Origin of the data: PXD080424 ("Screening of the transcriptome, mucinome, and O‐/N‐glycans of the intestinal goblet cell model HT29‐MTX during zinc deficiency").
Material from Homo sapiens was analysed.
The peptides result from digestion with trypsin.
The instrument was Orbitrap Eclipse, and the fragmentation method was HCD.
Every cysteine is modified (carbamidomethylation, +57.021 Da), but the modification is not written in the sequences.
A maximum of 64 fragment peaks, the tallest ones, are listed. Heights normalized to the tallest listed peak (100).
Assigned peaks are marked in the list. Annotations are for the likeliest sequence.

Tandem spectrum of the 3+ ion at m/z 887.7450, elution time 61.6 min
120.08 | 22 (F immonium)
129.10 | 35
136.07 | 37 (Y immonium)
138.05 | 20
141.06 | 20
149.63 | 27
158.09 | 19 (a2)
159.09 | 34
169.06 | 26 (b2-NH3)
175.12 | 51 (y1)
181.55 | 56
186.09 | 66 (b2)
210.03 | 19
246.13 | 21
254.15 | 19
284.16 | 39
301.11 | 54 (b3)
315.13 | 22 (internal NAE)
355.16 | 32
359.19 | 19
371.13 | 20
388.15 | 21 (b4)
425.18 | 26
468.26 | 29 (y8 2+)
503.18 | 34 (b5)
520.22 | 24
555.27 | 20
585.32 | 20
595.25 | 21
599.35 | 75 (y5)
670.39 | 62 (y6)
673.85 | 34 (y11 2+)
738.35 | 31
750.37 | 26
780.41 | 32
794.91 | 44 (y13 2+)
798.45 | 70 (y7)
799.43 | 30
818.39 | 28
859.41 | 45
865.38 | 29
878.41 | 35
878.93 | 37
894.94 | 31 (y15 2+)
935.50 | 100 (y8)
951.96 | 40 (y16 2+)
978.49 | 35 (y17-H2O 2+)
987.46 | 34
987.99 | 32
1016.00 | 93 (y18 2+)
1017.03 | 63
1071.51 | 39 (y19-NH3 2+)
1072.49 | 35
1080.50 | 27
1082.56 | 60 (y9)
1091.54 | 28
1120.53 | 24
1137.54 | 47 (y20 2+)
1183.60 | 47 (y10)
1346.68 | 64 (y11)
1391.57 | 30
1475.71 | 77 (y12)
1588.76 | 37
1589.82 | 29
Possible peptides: {"ANDSDQGANAEIEYTFHQAPEVVR": "99%"}
PTMs: none
Explained intensity: 54%
Bonds covered: 17 of 23
Protein: Protocadherin-1 (PCDH1, Q08174)
Location: 304-327
Observed mass: 2660.213 Da
Order not shown by the fragments: A1-N2, G7-A8, A10-E11, P20-V23